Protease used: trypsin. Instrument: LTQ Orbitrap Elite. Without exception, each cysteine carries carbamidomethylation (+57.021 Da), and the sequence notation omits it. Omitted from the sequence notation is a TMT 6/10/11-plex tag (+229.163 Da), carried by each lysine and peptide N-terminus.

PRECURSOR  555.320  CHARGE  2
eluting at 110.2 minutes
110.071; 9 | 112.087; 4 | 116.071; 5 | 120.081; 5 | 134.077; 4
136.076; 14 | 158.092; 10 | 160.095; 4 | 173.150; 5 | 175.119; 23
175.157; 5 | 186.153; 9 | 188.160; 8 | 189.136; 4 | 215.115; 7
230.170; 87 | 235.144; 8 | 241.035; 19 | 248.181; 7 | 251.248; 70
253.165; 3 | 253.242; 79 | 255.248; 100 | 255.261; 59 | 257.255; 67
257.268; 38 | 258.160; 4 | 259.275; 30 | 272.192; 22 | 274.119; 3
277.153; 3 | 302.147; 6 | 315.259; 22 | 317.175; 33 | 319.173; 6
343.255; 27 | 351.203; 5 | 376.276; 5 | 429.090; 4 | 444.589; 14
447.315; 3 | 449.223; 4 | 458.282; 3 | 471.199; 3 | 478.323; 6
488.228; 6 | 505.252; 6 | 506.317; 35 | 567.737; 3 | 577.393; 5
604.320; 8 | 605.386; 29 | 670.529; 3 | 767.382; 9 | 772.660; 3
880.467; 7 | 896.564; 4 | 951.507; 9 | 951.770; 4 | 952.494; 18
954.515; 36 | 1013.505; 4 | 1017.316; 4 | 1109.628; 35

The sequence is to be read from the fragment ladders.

Taking the precursor at m/z 555.320 with its charge of 2+, we get a neutral mass of 1108.625 Da.

y series read C-terminus first; origin at water plus a proton (19.018):
y1 175.119: +156.101 = R
y3 319.173: +144.054 = maybe G + S; order not shown
y4 505.252: +186.079 = W
y5 604.320: +99.068 = V
y6 767.382: +163.062 = Y
The gap from the last y ion to the whole peptide (MH+) is 342.25, which corresponds to L/I with the terminal +229.16

Start at 1.007 (a proton) and follow the b series from the N-terminus:
b1 343.255: +342.248 = L/I with the terminal +229.16
b2 506.317: +163.062 = Y
b3 605.386: +99.069 = V

These singly charged ions give only part of the sequence: LYVW[144.054 Da]R. Read L as L or I.

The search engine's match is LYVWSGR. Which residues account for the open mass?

144.054 Da is SG, whose residues add up to 144.053.
Whole peptide: calculated 1108.623 Da, measured 1108.625.

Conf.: probable
Peaks accounted for:
175.12	y_1
319.17	y_3
505.25	y_4
604.32	y_5
767.38	y_6
343.26	b_1
506.32	b_2
605.39	b_3
158.09	y_1-NH3
215.12	y_2-NH3
302.15	y_3-NH3
488.23	y_4-NH3
315.26	a_1
478.32	a_2
577.39	a_3
1109.63	parent
112.09	immonium R-NH3
136.08	immonium Y
230.17	intact tag